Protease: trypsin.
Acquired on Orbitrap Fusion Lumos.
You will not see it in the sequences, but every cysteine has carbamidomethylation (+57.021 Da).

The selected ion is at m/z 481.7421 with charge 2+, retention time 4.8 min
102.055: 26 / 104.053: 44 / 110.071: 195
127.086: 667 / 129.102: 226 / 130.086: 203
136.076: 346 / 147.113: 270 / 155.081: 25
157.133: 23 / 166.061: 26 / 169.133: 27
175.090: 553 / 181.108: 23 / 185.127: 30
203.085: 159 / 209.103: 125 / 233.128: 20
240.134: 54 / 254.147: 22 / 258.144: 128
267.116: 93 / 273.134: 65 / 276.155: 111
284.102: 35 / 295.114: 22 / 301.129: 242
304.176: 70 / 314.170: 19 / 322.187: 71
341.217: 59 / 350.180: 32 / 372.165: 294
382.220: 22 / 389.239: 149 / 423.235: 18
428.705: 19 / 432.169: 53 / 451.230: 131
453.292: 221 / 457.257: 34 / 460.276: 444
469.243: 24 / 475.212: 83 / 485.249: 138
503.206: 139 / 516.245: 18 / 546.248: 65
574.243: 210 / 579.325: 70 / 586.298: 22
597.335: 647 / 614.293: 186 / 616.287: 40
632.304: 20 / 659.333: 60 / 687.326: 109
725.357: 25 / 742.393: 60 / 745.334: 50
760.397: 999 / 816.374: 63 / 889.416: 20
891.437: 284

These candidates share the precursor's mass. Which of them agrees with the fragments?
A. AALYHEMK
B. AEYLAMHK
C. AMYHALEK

Pick C, AMYHALEK.

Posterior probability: 0.99
Fragment ions: {"imm. E": 102.055, "imm. M": 104.053, "imm. H": 110.071, "y1-H2O": 129.102, "y1-NH3": 130.086, "imm. Y": 136.076, "y1": 147.113, "internal AL-CO": 157.133, "a2": 175.090, "internal HA-CO": 181.108, "internal AL": 185.127, "b2": 203.085, "internal HA": 209.103, "y2-H2O": 258.144, "internal YH-CO": 273.134, "y2": 276.155, "internal YH": 301.129, "internal ALE": 314.170, "internal HAL": 322.187, "internal YHA": 372.165, "y3": 389.239, "internal MYH": 432.169, "internal HALE": 451.230, "y4": 460.276, "a4": 475.212, "internal YHAL": 485.249, "b4": 503.206, "a5": 546.248, "b5": 574.243, "y5-H2O": 579.325, "y5": 597.335, "a6": 659.333, "b6": 687.326, "y6-H2O": 742.393, "y6": 760.397, "b7": 816.374, "y7": 891.437}